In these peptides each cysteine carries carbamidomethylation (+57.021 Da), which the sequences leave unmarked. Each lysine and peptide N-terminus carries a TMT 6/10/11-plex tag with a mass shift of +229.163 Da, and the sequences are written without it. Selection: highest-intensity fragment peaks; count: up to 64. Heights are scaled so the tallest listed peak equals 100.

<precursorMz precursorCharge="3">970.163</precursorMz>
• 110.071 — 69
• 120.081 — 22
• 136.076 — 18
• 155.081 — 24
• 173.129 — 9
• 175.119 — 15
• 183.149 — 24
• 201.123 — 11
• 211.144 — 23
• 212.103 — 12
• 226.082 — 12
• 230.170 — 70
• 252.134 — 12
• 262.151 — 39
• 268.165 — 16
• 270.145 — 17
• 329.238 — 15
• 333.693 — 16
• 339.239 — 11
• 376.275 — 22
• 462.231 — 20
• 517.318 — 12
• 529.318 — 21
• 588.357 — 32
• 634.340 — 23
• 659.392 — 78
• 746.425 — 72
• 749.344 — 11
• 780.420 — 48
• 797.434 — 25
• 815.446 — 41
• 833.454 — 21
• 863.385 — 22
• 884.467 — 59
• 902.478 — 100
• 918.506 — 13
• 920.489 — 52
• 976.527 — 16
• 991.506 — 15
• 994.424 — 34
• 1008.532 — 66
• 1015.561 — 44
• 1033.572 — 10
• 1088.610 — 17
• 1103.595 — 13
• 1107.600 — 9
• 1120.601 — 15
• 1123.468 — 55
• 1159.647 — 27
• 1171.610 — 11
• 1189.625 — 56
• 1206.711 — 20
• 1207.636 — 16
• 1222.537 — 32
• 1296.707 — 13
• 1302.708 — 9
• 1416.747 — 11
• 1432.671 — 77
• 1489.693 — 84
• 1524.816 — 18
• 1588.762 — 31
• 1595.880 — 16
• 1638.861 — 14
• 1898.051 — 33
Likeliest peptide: SSLAASSSLSSIVGPLVEMNTGEAESR (0.99)
PTMs: only the fixed ones
Formula: C118[13C]4H207N32[15N]O46S
Theoretical neutral mass: 2907.4698 Da
Intensity explained: 62%
Bonds covered: 20 of 26
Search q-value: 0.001
Protein's organism: Homo sapiens
Neutral mass: 2907.467 Da
Order not shown by the fragments: S1-L3, P15-L16, T21-E23, A24-E25
Peak labels: {"902.478": "b8-H2O", "1489.693": "y14", "659.392": "b5", "1432.671": "y13", "746.425": "b6", "230.170": "whole tag", "1189.625": "b11-H2O", "1123.468": "y10", "920.489": "b8", "1015.561": "b9-H2O", "815.446": "b7-H2O", "262.151": "y2", "994.424": "y9", "588.357": "b4", "1222.537": "y11", "1588.762": "y15", "155.081": "int(GP)", "183.149": "int(PL-CO)", "211.144": "int(PL)", "863.385": "y8", "833.454": "b7", "462.231": "y4", "268.165": "int(GPL)", "1207.636": "b11", "1120.601": "b10", "175.119": "y1", "517.318": "b3", "749.344": "y7", "201.123": "int(SL)", "1033.572": "b9", "1302.708": "b12-H2O", "173.129": "int(SL-CO)"}

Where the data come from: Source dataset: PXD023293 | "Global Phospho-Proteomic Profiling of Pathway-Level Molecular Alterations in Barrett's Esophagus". Taxonomy: Homo sapiens. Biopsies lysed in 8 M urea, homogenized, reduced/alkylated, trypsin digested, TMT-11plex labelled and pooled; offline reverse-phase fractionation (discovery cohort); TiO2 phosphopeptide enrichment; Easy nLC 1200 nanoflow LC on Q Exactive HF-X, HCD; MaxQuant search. Sample conditions: material: esophageal biopsy; multiplexed: Barrett's esophagus, paired adjacent normal and non-Barrett's control biopsies. The protein sample was treated with trypsin for digestion. Note that the instrument was Q Exactive HF-X. The software merged each recognised isotope cluster into one peak at charge 1.